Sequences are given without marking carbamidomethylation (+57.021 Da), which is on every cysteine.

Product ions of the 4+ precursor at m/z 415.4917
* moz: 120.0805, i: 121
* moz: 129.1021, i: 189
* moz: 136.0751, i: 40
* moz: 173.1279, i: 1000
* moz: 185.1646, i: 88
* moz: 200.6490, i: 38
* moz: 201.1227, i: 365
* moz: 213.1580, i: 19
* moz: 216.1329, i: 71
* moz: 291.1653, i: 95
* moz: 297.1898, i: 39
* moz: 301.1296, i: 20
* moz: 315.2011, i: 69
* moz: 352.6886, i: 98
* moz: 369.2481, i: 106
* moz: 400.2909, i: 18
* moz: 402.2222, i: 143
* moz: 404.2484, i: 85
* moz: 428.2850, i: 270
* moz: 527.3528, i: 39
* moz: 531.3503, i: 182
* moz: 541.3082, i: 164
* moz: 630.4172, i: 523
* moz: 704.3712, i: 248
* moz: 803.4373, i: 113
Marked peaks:
- y3, 291.1653
- y4, 404.2484
- y5, 541.3082
- y6, 704.3712
- y6^2, 352.6886
- y7, 803.4373
- y7^2, 402.2222
- b2, 216.1329
- b3, 315.2011
- b4, 428.2850
- b5, 527.3528
- y1-H2O, 129.1021
- b3-H2O, 297.1898
- a4, 400.2909
- imm(Y), 136.0751
Putative IDs: {"SKVIVESLVYHLSGK": "99%"}
Modified residues: none
Monoisotopic mass: 1657.9403 Da
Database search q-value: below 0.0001
Protein match: Dienelactone hydrolase family protein (PP_4178, Q88FC0)
Location: 2-16

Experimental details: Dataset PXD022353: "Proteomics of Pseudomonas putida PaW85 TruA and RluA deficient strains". The sample was prepared from Pseudomonas putida KT2440. Experimental condition: strain: PaW85 (KT2440 isogenic); material: whole cells; genotype: rluA deletion; medium: M9 glucose + casamino acids; time: mid-log phase. Enzyme used for proteolysis: trypsin. MS instrument: LTQ Orbitrap XL.